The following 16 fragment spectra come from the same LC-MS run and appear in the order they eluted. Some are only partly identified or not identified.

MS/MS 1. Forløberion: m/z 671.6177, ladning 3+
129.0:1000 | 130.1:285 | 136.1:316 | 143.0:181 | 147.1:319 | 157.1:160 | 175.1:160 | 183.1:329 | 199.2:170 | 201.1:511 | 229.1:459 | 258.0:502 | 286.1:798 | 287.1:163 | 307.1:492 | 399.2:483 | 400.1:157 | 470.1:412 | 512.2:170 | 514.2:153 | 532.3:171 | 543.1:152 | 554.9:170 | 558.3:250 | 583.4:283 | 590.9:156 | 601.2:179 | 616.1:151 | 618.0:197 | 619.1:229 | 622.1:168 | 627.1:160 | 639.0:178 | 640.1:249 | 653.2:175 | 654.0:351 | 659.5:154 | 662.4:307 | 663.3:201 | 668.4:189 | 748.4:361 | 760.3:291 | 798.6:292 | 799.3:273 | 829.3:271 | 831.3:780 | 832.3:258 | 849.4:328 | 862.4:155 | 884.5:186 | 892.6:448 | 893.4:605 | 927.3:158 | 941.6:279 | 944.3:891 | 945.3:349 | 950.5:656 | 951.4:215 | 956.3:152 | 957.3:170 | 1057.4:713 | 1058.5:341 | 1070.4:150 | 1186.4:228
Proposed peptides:
1. LDSTTC(+57.02)ANH(+57.02)EDEIYC(+57.02)K (unlikely, 35%)
2. LDSTTC(+57.02)ANHEDE(+57.02)IYC(+57.02)K (unlikely, 20%)
3. LDSTTC(+57.02)ANHED(+57.02)EIYC(+57.02)K (unlikely, 15%)
Labelled peaks, taking the likeliest candidate: 129.0 [y1-18] | 136.1 [Y immonium] | 147.1 [y1] | 201.1 [a2] | 229.1 [b2] | 307.1 [y2] | 399.2 [b4-18] | 400.1 [b4-18 isotope] | 470.1 [y3] | 668.4 [y10^2] | 748.4 [y11^2] | 799.3 [y12^2] | 849.4 [y13^2] | 892.6 [y14^2] | 950.5 [y15^2] | 956.3 [y7] | 1057.4 [b9] | 1058.5 [b9 isotope] | 1186.4 [b10]

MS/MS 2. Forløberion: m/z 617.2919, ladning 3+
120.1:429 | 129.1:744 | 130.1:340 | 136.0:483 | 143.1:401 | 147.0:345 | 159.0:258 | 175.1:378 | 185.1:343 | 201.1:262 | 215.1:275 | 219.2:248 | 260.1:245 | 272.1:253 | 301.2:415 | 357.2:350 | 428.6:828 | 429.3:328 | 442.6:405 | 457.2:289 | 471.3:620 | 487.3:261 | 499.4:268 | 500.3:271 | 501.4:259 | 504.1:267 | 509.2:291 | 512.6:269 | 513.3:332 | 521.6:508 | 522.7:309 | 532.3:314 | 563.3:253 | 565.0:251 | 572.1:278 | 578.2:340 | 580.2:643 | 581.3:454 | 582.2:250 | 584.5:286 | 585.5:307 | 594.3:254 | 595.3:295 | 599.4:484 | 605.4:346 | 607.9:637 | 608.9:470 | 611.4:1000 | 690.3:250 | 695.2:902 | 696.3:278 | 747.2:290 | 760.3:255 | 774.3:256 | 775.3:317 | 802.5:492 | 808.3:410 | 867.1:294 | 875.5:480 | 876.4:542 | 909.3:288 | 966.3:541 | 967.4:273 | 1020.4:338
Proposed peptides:
1. VFDRDGH(+57.02)GTIDSGNFR (unlikely, 35%)
2. VFDRD(+57.02)GHGTIDSGNFR (unlikely, 15%)
3. VFD(+57.02)RDGHGTIDSGNFR (unlikely, 15%)
4. (+57.02)-VFDRDGHGTIDSGNFR (unlikely, 5%)
Labelled peaks, taking the likeliest candidate: 120.1 [F immonium] | 175.1 [y1] | 260.1 [b4^2] | 471.3 [b8^2] | 500.3 [b4-18] | 521.6 [b9^2] | 578.2 [b10^2] | 580.2 [y5] | 584.5 [y15^3] | 611.4 [prec-18^3] | 690.3 [b6] | 695.2 [y6] | 696.3 [y6 isotope] | 802.5 [y14^2] | 808.3 [y7] | 909.3 [y8] | 966.3 [y9] | 967.4 [y9 isotope]

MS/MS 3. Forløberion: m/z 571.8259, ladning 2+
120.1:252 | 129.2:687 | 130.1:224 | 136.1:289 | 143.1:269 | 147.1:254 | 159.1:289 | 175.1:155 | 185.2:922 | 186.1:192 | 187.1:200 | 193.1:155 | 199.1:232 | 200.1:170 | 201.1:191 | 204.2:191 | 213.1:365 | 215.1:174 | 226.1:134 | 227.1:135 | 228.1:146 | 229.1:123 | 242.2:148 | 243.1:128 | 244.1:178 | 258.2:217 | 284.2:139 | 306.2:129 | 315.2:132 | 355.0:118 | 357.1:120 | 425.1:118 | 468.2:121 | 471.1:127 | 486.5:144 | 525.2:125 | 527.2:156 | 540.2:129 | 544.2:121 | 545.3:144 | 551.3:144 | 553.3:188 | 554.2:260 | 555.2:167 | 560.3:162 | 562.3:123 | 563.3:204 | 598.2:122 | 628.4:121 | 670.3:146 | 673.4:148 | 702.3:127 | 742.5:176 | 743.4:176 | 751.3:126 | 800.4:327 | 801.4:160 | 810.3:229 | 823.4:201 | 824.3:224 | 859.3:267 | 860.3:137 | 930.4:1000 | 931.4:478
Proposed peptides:
1. VIAGELNLE(+57.02)K (likely, 70%)
Labelled peaks: 129.2 [y1-18] | 147.1 [y1] | 185.2 [a2] | 213.1 [b2] | 284.2 [b3] | 560.3 [y4] | 673.4 [y5] | 859.3 [y7] | 860.3 [y7 isotope] | 930.4 [y8] | 931.4 [y8 isotope]

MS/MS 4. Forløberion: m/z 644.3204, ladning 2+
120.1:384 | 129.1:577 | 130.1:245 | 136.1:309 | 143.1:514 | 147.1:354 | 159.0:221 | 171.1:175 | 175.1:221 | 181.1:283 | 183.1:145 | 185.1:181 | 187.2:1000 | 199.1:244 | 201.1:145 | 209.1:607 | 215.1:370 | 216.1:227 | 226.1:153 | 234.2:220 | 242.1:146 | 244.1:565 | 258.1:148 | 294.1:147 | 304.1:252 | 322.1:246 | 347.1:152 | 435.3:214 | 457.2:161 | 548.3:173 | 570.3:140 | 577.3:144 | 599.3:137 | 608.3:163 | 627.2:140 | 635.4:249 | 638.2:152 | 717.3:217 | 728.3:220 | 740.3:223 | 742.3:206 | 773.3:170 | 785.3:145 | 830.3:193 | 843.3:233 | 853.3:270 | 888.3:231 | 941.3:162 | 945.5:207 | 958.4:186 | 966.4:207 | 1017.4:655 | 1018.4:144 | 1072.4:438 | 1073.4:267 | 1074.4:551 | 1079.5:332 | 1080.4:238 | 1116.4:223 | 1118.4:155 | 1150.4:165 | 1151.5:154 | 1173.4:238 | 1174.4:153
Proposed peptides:
1. ITNDTVGEYFK isolated at M+1 (confident, 99%)
Labelled peaks: 120.1 [F immonium] | 136.1 [Y immonium] | 147.1 [y1] | 187.2 [a2] | 215.1 [b2] | 294.1 [y2] | 322.1 [y5^2] | 457.2 [y3] | 627.2 [b6-17] | 742.3 [y6] | 830.3 [b8] | 843.3 [y7] | 941.3 [y8-17] | 958.4 [y8] | 1072.4 [y9] | 1073.4 [y9 isotope] | 1173.4 [y10] | 1174.4 [y10 isotope]

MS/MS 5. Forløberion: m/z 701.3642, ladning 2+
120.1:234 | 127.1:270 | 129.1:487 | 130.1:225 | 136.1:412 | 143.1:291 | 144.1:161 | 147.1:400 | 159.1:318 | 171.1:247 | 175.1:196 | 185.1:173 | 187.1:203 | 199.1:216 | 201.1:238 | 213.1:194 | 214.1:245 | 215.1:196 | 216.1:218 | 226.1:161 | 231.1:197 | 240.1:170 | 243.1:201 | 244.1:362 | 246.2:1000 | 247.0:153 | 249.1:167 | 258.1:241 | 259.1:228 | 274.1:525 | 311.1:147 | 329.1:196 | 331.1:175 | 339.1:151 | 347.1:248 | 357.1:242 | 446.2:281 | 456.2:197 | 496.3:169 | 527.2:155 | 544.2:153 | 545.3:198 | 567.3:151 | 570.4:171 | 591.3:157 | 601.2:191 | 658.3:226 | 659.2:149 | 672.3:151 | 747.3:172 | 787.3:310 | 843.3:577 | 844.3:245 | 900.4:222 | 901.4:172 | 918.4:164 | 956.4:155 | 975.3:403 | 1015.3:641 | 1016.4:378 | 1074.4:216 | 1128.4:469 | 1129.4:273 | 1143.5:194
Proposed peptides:
1. (+57.02)-NSQDLELVVAEK (likely, 65%)
Labelled peaks: 129.1 [y1-18] | 147.1 [y1] | 231.1 [a2] | 258.1 [y2-18] | 329.1 [y3-18] | 347.1 [y3] | 446.2 [y4] | 545.3 [y5] | 658.3 [y6] | 787.3 [y7] | 900.4 [y8] | 956.4 [b8] | 1015.3 [y9] | 1016.4 [y9 isotope] | 1143.5 [y10]

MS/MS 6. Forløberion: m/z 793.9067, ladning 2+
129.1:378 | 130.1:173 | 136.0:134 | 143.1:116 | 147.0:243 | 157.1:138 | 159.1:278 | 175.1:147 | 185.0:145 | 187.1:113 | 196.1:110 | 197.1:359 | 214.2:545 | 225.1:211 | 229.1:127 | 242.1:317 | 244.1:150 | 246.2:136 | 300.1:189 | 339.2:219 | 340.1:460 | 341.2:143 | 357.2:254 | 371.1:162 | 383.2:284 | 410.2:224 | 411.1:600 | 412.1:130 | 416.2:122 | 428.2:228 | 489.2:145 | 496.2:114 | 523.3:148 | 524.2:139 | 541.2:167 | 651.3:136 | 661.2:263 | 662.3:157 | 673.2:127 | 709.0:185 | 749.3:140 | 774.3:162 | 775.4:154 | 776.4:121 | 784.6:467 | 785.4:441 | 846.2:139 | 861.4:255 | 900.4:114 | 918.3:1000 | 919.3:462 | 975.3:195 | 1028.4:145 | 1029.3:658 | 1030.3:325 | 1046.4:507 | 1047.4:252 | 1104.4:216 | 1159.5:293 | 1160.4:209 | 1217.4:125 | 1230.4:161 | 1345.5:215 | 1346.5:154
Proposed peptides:
1. QLDALQGSLD(+57.02)NEVK (likely, 70%)
Labelled peaks: 129.1 [y1-18] | 147.0 [y1] | 214.2 [a2] | 225.1 [b2-17] | 229.1 [y2-17] | 242.1 [b2] | 246.2 [y2] | 339.2 [b3-18] | 340.1 [b3-17] | 357.2 [b3 or y3-18] | 410.2 [b4-18] | 411.1 [b4-17] | 412.1 [b4-17 isotope] | 428.2 [b4] | 489.2 [y4] | 523.3 [b5-18] | 541.2 [b5] | 651.3 [b6-18] | 661.2 [y5] | 673.2 [y12^2] | 774.3 [y6] | 784.6 [prec-18^2] | 861.4 [y7] | 900.4 [y8-18] | 918.3 [y8] | 919.3 [y8 isotope] | 1046.4 [y9] | 1047.4 [y9 isotope] | 1159.5 [y10] | 1160.4 [y10 isotope] | 1230.4 [y11] | 1345.5 [y12] | 1346.5 [y12 isotope]

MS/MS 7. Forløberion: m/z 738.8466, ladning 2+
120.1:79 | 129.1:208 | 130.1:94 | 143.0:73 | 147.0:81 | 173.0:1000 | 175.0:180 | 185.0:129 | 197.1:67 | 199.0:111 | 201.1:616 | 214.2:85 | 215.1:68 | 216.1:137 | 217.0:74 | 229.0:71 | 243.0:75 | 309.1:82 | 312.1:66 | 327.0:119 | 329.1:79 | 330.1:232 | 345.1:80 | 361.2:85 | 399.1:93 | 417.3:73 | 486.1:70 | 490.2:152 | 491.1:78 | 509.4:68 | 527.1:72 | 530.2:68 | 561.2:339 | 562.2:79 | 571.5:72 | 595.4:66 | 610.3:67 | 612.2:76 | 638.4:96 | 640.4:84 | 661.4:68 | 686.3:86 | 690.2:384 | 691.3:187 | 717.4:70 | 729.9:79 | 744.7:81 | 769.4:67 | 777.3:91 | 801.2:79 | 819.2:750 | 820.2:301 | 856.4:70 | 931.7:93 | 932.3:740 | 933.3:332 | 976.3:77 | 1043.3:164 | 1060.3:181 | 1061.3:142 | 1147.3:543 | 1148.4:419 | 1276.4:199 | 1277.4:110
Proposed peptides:
1. SLESQLEEAEE(+57.02)R (likely, 65%)
2. SLESQLEEAE(+57.02)ER (unlikely, 5%)
Labelled peaks, taking the likeliest candidate: 173.0 [a2] | 175.0 [y1] | 201.1 [b2] | 312.1 [b3-18] | 330.1 [b3] | 361.2 [y2] | 399.1 [b4-18] | 417.3 [b4] | 490.2 [y3] | 527.1 [b5-18] | 561.2 [y4] | 562.2 [y4 isotope] | 686.3 [y11-18^2] | 690.2 [y5] | 691.3 [y5 isotope] | 729.9 [prec-18^2] | 769.4 [b7-18] | 801.2 [y6-18] | 819.2 [y6] | 820.2 [y6 isotope] | 932.3 [y7] | 933.3 [y7 isotope] | 1043.3 [y8-17] | 1147.3 [y9] | 1148.4 [y9 isotope] | 1276.4 [y10] | 1277.4 [y10 isotope]

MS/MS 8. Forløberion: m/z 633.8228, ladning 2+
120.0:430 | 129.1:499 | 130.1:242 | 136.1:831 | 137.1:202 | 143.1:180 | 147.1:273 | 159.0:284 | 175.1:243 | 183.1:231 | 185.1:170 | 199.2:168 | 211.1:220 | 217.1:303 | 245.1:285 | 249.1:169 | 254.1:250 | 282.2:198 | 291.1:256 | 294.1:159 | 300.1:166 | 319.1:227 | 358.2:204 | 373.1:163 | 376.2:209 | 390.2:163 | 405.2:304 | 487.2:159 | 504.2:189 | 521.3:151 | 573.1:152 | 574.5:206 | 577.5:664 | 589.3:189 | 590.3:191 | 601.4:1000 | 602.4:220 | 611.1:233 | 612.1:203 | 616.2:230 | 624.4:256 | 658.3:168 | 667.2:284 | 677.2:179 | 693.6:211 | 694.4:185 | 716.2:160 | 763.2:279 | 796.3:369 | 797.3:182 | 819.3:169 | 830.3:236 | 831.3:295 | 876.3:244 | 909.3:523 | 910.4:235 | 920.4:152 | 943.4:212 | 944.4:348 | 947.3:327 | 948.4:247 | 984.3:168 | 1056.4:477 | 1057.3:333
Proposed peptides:
1. LPFIEYQGD(+57.02)K (probable, 90%)
Labelled peaks: 120.0 [F immonium] | 129.1 [y1-18] | 136.1 [Y immonium] | 147.1 [y1] | 183.1 [a2] | 211.1 [b2] | 319.1 [y2] | 358.2 [b3] | 376.2 [y3] | 504.2 [y4] | 577.5 [y9^2] | 667.2 [y5] | 763.2 [b6] | 796.3 [y6] | 797.3 [y6 isotope] | 909.3 [y7] | 910.4 [y7 isotope] | 920.4 [a8] | 1056.4 [y8] | 1057.3 [y8 isotope]

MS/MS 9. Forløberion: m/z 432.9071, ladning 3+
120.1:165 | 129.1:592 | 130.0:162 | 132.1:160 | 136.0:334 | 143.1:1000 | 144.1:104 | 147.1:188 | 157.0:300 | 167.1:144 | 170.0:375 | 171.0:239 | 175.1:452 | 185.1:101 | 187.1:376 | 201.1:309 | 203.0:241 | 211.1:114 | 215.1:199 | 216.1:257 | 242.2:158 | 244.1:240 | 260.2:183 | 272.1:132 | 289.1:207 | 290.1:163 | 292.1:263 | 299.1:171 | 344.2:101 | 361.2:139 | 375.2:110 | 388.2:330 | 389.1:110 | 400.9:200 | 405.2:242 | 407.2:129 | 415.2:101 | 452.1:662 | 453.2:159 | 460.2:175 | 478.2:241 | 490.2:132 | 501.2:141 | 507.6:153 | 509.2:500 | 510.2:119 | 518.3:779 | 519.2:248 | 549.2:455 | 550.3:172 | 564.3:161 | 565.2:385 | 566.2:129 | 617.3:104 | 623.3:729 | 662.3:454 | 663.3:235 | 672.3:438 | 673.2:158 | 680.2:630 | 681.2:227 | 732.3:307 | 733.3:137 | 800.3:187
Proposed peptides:
1. (+57.02)-HPLLVDLYNR (possible, 55%)
2. H(+57.02)PLLVDLYNR (unlikely, 20%)
Labelled peaks, taking the likeliest candidate: 136.0 [Y immonium] | 157.0 [y1-18] | 167.1 [a1] | 175.1 [y1] | 203.0 [b3^2] | 272.1 [y2-17] | 289.1 [y2] | 292.1 [b2] | 405.2 [b3] | 452.1 [y3] | 453.2 [y3 isotope] | 490.2 [a4] | 518.3 [b4] | 519.2 [b4 isotope] | 565.2 [y4] | 566.2 [y4 isotope] | 617.3 [b5] | 680.2 [y5] | 681.2 [y5 isotope] | 732.3 [b6] | 733.3 [b6 isotope]

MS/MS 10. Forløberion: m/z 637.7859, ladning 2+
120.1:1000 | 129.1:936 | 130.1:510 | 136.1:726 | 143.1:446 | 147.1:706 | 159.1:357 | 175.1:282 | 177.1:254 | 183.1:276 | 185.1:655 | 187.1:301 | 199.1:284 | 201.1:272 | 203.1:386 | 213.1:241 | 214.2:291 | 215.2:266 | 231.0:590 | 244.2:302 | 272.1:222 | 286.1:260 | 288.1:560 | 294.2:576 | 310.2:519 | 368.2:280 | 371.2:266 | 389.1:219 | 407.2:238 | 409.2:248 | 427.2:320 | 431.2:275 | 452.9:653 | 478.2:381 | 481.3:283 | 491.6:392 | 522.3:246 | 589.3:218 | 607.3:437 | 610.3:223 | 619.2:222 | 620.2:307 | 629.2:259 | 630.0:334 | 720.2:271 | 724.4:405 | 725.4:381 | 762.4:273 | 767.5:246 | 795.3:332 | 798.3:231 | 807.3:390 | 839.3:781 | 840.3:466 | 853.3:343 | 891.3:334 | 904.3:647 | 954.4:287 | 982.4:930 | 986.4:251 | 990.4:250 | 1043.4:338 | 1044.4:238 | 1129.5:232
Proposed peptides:
1. DDGFDSDLVYK isolated at M+1 (confident, 99%)
Labelled peaks: 120.1 [F immonium] | 129.1 [y1-18] | 136.1 [Y immonium] | 147.1 [y1] | 203.1 [a2] | 213.1 [b2-18] | 231.0 [b2] | 288.1 [b3] | 310.2 [y2] | 407.2 [a4] | 409.2 [y3] | 522.3 [y4 or y9^2] | 619.2 [b6-18] | 629.2 [prec-17^2] | 724.4 [y6] | 839.3 [y7] | 840.3 [y7 isotope] | 986.4 [y8] | 1043.4 [y9] | 1044.4 [y9 isotope]

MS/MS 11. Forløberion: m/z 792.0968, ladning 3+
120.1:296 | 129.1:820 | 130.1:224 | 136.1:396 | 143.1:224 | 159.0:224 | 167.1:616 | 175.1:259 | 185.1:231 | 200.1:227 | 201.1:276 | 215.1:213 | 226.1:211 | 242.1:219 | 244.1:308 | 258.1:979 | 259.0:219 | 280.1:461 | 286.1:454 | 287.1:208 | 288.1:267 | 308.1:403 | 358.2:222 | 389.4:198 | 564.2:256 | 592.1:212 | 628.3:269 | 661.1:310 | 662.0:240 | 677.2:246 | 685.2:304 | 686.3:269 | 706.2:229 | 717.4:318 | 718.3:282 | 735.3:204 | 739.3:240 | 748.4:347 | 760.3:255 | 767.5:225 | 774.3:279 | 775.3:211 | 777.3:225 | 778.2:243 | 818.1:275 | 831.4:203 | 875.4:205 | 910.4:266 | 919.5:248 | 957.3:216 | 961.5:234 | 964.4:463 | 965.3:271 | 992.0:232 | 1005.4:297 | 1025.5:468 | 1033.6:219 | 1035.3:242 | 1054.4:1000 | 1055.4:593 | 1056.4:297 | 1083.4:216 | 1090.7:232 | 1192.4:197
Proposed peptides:
1. H(+57.02)IQQLTADLDKPQRPLTTEL (unlikely, 35%)
Labelled peaks: 167.1 [a1] | 280.1 [a2] | 308.1 [b2] | 564.2 [b4] | 592.1 [y10^2] | 661.1 [b11^2] | 677.2 [b5] | 706.2 [y12^2] | 748.4 [b19^3] | 760.3 [b6-18] | 778.2 [b6] | 831.4 [b7-18] | 957.3 [y8] | 964.4 [b8] | 965.3 [b8 isotope] | 1054.4 [y9] | 1055.4 [y9 isotope] | 1090.7 [y19^2] | 1192.4 [b10]

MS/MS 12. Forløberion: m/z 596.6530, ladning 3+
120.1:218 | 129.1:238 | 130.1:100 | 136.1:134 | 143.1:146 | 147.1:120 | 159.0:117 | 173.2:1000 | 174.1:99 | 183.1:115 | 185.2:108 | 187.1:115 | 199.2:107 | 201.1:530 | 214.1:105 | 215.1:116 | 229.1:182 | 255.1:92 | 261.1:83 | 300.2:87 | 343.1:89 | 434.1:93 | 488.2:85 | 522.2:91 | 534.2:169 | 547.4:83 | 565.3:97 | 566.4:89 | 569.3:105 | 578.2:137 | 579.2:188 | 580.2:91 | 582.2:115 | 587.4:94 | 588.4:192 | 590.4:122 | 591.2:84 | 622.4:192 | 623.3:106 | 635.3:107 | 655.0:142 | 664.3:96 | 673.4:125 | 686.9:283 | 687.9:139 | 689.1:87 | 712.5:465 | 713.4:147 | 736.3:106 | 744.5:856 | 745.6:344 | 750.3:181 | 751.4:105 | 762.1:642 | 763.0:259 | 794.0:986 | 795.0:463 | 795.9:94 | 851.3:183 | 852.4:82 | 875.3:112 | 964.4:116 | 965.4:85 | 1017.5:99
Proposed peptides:
1. SLVDELRPEIINM(+15.99)GGK isolated at M+1 (confident, 99%)
Labelled peaks: 129.1 [y1-18] | 147.1 [y1] | 173.2 [a2] | 183.1 [b2-18] | 187.1 [y2-17] | 201.1 [b2] | 261.1 [y3] | 300.2 [b3] | 522.2 [y5] | 590.4 [prec-18^3] | 622.4 [y11^2] | 635.3 [y6] | 686.9 [y12^2] | 744.5 [y13^2] | 794.0 [y14^2]

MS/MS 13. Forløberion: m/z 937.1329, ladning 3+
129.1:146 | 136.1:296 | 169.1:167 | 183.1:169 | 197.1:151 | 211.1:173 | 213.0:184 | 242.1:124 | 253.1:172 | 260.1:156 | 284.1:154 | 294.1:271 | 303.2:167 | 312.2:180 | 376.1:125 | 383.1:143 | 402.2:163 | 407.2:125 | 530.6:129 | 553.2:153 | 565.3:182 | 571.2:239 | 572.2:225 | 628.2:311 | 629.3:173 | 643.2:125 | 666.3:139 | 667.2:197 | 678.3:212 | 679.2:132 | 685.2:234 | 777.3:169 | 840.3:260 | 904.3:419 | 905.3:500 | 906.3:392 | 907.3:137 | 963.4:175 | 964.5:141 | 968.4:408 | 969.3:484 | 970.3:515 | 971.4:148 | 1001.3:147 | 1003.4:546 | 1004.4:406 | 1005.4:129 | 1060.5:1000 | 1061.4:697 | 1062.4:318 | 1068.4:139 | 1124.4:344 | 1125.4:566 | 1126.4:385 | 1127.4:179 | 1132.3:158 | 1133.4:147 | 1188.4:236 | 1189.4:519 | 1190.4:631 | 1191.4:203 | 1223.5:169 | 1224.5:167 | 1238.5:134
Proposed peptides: no peptide assigned

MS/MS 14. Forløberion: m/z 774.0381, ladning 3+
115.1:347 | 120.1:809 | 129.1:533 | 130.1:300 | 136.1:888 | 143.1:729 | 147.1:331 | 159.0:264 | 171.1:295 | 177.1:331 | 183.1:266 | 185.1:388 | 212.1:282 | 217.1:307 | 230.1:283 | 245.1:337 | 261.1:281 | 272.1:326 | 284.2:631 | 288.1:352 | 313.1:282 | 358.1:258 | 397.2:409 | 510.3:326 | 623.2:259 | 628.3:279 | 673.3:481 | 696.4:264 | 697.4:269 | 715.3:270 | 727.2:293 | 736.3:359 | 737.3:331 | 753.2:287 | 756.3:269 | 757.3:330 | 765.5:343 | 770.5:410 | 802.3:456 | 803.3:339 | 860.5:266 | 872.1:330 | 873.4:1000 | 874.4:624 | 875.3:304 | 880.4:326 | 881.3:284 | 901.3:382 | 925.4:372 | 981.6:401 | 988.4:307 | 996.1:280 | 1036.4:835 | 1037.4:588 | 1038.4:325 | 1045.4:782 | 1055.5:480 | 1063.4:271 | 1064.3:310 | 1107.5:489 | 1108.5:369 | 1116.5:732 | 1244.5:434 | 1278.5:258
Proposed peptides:
1. AASTTEGYFNGNAYAEYLLHK (confident, 99%)
Labelled peaks: 115.1 [a2] | 120.1 [F immonium] | 136.1 [Y immonium] | 143.1 [b2] | 147.1 [y1] | 212.1 [b3-18] | 230.1 [b3] | 284.2 [y2] | 313.1 [b4-18] | 397.2 [y3] | 510.3 [y4] | 673.3 [y5] | 715.3 [b14-18^2] | 753.2 [a8] | 770.5 [y13^2] | 802.3 [y6] | 873.4 [y7] | 874.4 [y7 isotope] | 880.4 [y15^2] | 1036.4 [y8] | 1037.4 [y8 isotope] | 1107.5 [y9] | 1108.5 [y9 isotope] | 1278.5 [y11]

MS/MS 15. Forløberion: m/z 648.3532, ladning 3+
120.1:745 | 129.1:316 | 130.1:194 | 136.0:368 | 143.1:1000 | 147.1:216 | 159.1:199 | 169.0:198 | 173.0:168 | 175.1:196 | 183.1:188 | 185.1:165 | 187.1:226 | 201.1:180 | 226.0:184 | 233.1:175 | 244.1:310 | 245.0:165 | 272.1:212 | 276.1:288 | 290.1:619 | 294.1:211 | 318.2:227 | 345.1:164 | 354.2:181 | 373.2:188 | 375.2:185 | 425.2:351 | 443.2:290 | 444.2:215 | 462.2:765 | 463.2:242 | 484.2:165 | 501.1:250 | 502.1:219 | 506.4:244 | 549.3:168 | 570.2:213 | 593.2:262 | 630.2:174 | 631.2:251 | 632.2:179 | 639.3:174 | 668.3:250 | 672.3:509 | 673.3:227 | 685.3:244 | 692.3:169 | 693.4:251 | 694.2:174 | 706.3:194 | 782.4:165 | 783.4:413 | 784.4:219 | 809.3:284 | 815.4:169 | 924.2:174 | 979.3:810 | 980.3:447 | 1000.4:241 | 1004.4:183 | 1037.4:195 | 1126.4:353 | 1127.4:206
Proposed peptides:
1. (+57.02)-INSAPQFQSIQPIPAFK (likely, 75%)
Labelled peaks: 120.1 [F immonium] | 129.1 [y1-18] | 143.1 [a1] | 147.1 [y1] | 183.1 [y3^2] | 276.1 [y2-18] | 294.1 [y2] | 354.2 [b3-18] | 425.2 [b4-18] | 443.2 [b4] | 462.2 [y4] | 463.2 [y4 isotope] | 668.3 [b6] | 672.3 [y6] | 673.3 [y6 isotope] | 685.3 [b12^2] | 693.4 [y12-18^2] | 782.4 [y7-18] | 783.4 [y7-17] | 784.4 [y7-17 isotope] | 815.4 [b7] | 1000.4 [y9]

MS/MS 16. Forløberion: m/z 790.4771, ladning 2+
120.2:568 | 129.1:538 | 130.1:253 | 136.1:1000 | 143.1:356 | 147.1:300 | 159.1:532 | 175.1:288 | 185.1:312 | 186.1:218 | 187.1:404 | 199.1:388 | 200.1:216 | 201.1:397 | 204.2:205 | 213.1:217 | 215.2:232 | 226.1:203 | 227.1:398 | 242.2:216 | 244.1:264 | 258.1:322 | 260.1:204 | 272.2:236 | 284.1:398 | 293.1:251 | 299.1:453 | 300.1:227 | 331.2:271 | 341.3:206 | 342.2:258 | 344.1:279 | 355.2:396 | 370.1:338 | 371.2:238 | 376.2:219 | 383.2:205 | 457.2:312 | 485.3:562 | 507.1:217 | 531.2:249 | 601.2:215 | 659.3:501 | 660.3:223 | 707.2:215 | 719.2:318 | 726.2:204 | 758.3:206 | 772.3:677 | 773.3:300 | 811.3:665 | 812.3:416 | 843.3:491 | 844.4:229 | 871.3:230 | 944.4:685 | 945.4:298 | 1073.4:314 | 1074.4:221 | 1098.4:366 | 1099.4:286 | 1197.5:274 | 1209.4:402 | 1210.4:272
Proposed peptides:
1. LLGVVGTD(+57.02)VALPQLK (unlikely, 35%)
Labelled peaks: 129.1 [y1-18] | 147.1 [y1] | 199.1 [a2] | 227.1 [b2] | 242.2 [y2-18] | 260.1 [y2] | 284.1 [b3] | 355.2 [a4] | 370.1 [y3-18] | 383.2 [b4] | 485.3 [y4] | 1098.4 [y10] | 1099.4 [y10 isotope] | 1197.5 [y11]

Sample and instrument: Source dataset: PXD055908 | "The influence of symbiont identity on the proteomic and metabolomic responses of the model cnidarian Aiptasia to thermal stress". The sample was taken from Exaiptasia diaphana. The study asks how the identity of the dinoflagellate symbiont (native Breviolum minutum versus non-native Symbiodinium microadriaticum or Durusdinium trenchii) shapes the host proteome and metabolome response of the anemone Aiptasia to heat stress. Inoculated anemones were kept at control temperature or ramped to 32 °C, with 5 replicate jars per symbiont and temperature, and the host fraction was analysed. Proteins were digested with trypsin. Data were collected with HCD fragmentation on Orbitrap Fusion Lumos. Fragments were measured at unit resolution, so match them within 0.5 m/z.